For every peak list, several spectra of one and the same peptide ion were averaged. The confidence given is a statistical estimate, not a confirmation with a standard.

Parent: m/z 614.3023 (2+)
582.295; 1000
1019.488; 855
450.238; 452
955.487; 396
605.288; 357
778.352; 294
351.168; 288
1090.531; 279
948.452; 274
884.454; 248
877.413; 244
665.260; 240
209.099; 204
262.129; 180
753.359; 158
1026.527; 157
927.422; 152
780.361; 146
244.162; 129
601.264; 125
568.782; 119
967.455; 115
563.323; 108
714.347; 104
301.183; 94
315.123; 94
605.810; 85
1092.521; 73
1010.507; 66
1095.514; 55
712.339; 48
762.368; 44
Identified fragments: {"y2 +PK": 244.16, "y3 +G": 301.18, "y6 +C[Carbamidomethyl]GM[Oxidation]": 665.26, "y7 +L": 778.35, "y8 +V": 877.41, "y9 +A": 948.45, "y10 +A": 1019.49, "y11 +A": 1090.53, "b2 +HA": 209.10, "b4 +AA": 351.17, "b5 +V": 450.24, "b6 +L": 563.32, "b8 +C[Carbamidomethyl]G": 780.36, "b9 +M[Oxidation]": 927.42, "y6-CH4SO": 601.26, "y7-CH4SO": 714.35, "y9-CH4SO": 884.45, "y10-CH4SO": 955.49, "y11-CH4SO": 1026.53, "b3-H2O": 262.13, "b8-H2O": 762.37, "p-CH4SO(2+)": 582.30, "p-H2O(2+)": 605.29}
What it could be:
1) HAAAVLC[Carbamidomethyl]GM[Oxidation]GPK - 0.99
Mods: carbamidomethylation on C7 and oxidation on M9
Elemental formula: C51H86N16O15S2
Order taken from the database: C7-G8, P11-K12

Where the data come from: Derived from Zea mays. The fragmentation method was CID.